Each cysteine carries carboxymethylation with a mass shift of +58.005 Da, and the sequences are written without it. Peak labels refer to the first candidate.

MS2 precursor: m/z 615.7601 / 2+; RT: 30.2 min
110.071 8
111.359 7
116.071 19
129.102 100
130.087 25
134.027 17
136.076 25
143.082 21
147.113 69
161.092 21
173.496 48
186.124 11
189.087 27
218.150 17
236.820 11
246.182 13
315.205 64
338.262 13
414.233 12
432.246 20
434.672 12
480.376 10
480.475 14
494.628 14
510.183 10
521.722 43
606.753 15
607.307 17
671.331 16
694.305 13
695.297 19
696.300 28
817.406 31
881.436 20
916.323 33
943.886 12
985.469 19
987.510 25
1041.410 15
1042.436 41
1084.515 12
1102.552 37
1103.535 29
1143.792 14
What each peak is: 147.113: y1 +K | 218.150: y2 +A | 315.205: y3 +P | 696.300: y6 +CGY | 1042.436: y9 +CGK | 521.722: y9^2 | 189.087: b2 +ST | 916.323: b8 | 129.102: y1-18 | 130.087: y1-17 | 161.092: a2 | 606.753: p-18^2 | 186.124: int(GK) | 136.076: Imm-Y
Call: STCGKCGYPAK, 99%
Chemical formula: C50H79N13O19S2
Theoretical neutral mass: 1229.5057 Da
Error: -0.0 ppm
Share of listed intensity explained: 49%
Backbone bonds with an ion: 5 of 10
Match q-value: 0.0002
From protein: Large ribosomal subunit protein eL37 (RPL37, P61927)
Protein positions: 32-42

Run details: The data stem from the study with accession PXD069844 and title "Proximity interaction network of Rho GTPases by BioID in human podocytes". This sample is of Homo sapiens origin. The sample: material: immortalized podocytes, streptavidin pulldown; treatment: BioID bait Rac1; genotype: nucleotide-free mutant. Proteolytic enzyme: trypsin. Data were collected on Orbitrap Fusion.